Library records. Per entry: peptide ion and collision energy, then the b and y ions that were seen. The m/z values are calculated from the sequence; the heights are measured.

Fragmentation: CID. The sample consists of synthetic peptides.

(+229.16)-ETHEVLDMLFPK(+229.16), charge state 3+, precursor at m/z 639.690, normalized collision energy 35
237.1679 1 y(2) 2+
310.7021 2 y(3) 2+
363.6846 2 b(4) 2+
376.2757 6 y(1)
413.2188 5 b(5) 2+
469.7609 6 b(6) 2+
473.3285 100 y(2)
490.2778 3 y(6) 2+
527.2744 43 b(7) 2+
592.7946 50 b(8) 2+
597.3194 1 b(3)
620.3969 46 y(3)
649.3366 49 b(9) 2+
722.8708 71 b(10) 2+
726.3620 1 b(4)
733.4810 7 y(4)
771.3972 2 b(11) 2+
825.4304 1 b(5)
864.5215 2 y(5)
979.5484 2 y(6)

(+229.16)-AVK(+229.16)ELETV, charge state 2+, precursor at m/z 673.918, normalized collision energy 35
301.2073 5 b(1)
400.2757 4 b(2)
443.7917 27 b(4) 2+
500.3338 21 b(5) 2+
564.8551 100 b(6) 2+
615.3789 35 b(7) 2+
757.5336 1 b(3)
886.5762 2 b(4)
947.5611 6 y(6)
999.6603 1 b(5)
1046.6295 5 y(7)
1128.7029 2 b(6)

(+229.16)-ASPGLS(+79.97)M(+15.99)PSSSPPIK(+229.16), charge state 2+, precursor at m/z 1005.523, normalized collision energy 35
301.2073 6 b(1)
376.2757 52 y(1)
388.2393 32 b(2)
472.7843 7 y(7) 2+
485.2921 16 b(3)
489.3598 10 y(2)
521.3107 5 y(8) 2+
542.3136 8 b(4)
586.4125 12 y(3)
594.8284 4 y(9) 2+
655.3976 17 b(5)
678.3276 4 y(10) 2+
683.4653 100 y(4)
734.8696 9 y(11) 2+
763.3804 20 y(12) 2+
770.4974 24 y(5)
811.9067 15 y(13) 2+
822.3960 11 b(6)
855.4228 17 y(14) 2+
857.5294 24 y(6)
944.5614 34 y(7)
969.4314 81 b(7)
1041.6141 57 y(8)
1066.4841 5 b(8)
1153.5162 5 b(9)
1188.6495 23 y(9)
1240.5482 7 b(10)
1327.5802 5 b(11)
1355.6479 7 y(10)
1424.6331 7 b(12)
1468.7321 2 y(11)
1521.6858 3 b(13)
1525.7534 12 y(12)
1622.8063 19 y(13)
1634.7699 10 b(14)
1709.8383 2 y(14)